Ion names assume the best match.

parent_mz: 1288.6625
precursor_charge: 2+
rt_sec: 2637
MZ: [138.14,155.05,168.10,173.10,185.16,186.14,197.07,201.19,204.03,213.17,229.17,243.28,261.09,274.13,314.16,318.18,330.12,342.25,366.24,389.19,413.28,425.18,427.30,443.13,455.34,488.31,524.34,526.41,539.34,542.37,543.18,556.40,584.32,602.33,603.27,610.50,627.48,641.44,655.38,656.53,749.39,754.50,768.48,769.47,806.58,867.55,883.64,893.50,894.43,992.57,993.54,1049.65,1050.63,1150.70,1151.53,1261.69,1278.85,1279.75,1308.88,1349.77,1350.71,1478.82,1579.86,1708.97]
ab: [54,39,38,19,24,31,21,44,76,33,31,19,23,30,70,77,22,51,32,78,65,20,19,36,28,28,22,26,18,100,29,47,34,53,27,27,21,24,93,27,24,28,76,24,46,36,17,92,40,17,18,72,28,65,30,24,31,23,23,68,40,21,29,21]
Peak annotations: b5 at 542.37, b6 at 655.38, y10 at 893.50, y5 at 389.19, y4 at 318.18, y2 at 204.03, b7 at 768.48, y12 at 1049.65, b3 at 314.16, y15 at 1349.77, y13 at 1150.70, b4 at 413.28, y7 at 602.33, y9 at 806.58, b2 at 201.19, y10 isotope at 894.43, y15 isotope at 1350.71, b8 at 867.55, y7-H2O at 584.32, y14 at 1278.85, y2-H2O at 186.14, y13 isotope at 1151.53, y17 at 1579.86, b5 isotope at 543.18, y12 isotope at 1050.63, y6 at 488.31, y7 isotope at 603.27, b6 isotope at 656.53, y14-NH3 at 1261.69, y8 at 749.39, b7 isotope at 769.47, y3 at 261.09, b5-H2O at 524.34, a6 at 627.48, y18 at 1708.97, y16 at 1478.82, a2 at 173.10, y3-H2O at 243.28, y11 at 992.57
Best hit: AELVEIIVETEAQTGVSGFNVAGGGK as its M+1 isotope [0.90]
Monoisotopic mass: 2574.3177 Da | Share of listed intensity explained: 70% | Backbone bonds with an ion: 23 of 25 | Protein: Periaxin (Prx, O55103) | Residues: 14-39 | Taxon: Mus musculus | Precursor neutral mass: 2575.310 Da (M+1 peak)

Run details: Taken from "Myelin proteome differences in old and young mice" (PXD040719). Origin (species): Mus musculus. Sample details: strain: C57BL/6J; material: sciatic nerve myelin fraction (pooled nerves); extract: myelin isolated by sucrose gradient ultracentrifugation. The digestion used trypsin. Instrument and fragmentation method: Orbitrap Fusion Lumos, HCD. Fragment m/z values are accurate only to about 0.5.